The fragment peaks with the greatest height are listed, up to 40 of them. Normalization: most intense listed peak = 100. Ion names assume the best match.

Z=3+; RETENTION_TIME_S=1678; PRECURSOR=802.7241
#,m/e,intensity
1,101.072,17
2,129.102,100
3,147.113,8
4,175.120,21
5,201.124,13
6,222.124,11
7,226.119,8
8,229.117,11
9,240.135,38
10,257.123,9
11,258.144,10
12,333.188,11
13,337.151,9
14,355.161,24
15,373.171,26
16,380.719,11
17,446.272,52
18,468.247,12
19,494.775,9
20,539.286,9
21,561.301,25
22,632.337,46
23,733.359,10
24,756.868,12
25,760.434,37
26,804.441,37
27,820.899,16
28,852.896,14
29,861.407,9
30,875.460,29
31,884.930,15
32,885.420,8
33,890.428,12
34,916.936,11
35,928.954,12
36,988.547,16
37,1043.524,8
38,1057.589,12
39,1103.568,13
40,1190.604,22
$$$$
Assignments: 101.072 Q immonium | 175.120 y1 | 201.124 LS internal | 229.117 DL internal | 240.135 b2-H2O | 257.123 QQ internal | 258.144 b2 | 333.188 y3 | 355.161 b3-H2O | 373.171 b3 | 380.719 y7²⁺ | 446.272 y4 | 468.247 b4-H2O | 494.775 y9²⁺ | 539.286 b5-H2O | 561.301 y5 | 632.337 y6 | 733.359 y13²⁺ | 760.434 y7 | 852.896 y15-NH3²⁺ | 861.407 y15²⁺ | 875.460 y8 | 916.936 y16-NH3²⁺ | 988.547 y9 | 1103.568 y10 | 1190.604 y11
Call: EKDLAQQQM(+15.99)QSDLDKADLSAR (prob. 0.99)
PTMs: oxidation on M9
Theoretical neutral mass: 2405.1493 Da
Precursor error: +0.5 ppm
Cleavages seen: 14 of 20
Protein match: Rootletin (CROCC, Q5TZA2)
Position in protein: 378-398
Precursor neutral mass: 2405.150 Da
Order taken from the database: E1-K2, L4-Q6, M9-Q10, S19-A20

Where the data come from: Sample organism: Homo sapiens. Recorded for this sample: material: purified centrosomes; extract: centrosome fraction; method: nanoLC-MS/MS, Q Exactive. Peptides were produced with trypsin as the protease. Fragmentation was done with HCD.